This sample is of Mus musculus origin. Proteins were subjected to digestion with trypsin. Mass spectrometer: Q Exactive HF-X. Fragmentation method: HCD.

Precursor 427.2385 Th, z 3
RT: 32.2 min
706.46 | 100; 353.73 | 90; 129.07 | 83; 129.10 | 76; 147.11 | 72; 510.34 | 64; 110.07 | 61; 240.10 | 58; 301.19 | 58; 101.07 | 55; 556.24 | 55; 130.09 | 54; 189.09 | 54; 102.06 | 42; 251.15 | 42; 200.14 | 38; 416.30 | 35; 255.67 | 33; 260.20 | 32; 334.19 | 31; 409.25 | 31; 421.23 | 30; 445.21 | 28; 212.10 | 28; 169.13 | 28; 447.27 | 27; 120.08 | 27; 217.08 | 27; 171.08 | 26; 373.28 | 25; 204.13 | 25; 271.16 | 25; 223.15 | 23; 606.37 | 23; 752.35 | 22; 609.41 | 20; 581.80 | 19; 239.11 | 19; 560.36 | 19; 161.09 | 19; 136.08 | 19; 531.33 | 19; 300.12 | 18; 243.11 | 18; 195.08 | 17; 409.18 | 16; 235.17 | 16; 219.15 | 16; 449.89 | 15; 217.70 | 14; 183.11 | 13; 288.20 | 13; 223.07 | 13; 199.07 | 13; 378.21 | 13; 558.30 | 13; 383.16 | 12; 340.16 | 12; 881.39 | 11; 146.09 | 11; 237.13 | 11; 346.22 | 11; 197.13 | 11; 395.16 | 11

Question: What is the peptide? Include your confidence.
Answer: QQTSEPVHILK (confident, 99%)

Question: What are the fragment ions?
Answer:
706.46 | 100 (y6); 353.73 | 90 (y6++); 129.07 | 83 (?); 129.10 | 76 (y1-H2O); 147.11 | 72 (y1); 510.34 | 64 (y4); 110.07 | 61 (imm. H); 240.10 | 58 (b2-NH3); 301.19 | 58 (?); 101.07 | 55 (a1); 556.24 | 55 (b5-H2O); 130.09 | 54 (y1-NH3); 189.09 | 54 (TS internal); 102.06 | 42 (imm. E); 251.15 | 42 (HI internal); 200.14 | 38 (?); 416.30 | 35 (?); 255.67 | 33 (y4++); 260.20 | 32 (y2); 334.19 | 31 (PVH internal); 409.25 | 31 (y7-H2O++); 421.23 | 30 (precursor-H2O+++); 445.21 | 28 (?); 212.10 | 28 (?); 169.13 | 28 (PV-CO internal); 447.27 | 27 (PVHI internal); 120.08 | 27 (?); 217.08 | 27 (SE internal); 171.08 | 26 (TS-H2O internal); 373.28 | 25 (y3); 204.13 | 25 (?); 271.16 | 25 (?); 223.15 | 23 (HI-CO internal); 606.37 | 23 (?); 752.35 | 22 (b7-H2O); 609.41 | 20 (y5); 581.80 | 19 (?); 239.11 | 19 (b2-H2O); 560.36 | 19 (PVHIL internal); 161.09 | 19 (TS-CO internal); 136.08 | 19 (?); 531.33 | 19 (?); 300.12 | 18 (?); 243.11 | 18 (?); 195.08 | 17 (?); 409.18 | 16 (?); 235.17 | 16 (?); 219.15 | 16 (?); 449.89 | 15 (?); 217.70 | 14 (?); 183.11 | 13 (?); 288.20 | 13 (?); 223.07 | 13 (?); 199.07 | 13 (SE-H2O internal); 378.21 | 13 (?); 558.30 | 13 (?); 383.16 | 12 (?); 340.16 | 12 (b3-H2O); 881.39 | 11 (?); 146.09 | 11 (?); 237.13 | 11 (VH internal); 346.22 | 11 (?); 197.13 | 11 (PV internal); 395.16 | 11 (?)

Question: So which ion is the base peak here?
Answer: The peak at m/z 706.46 belongs to y6, i.e. the last 6 residues (PVHILK), charge 1+.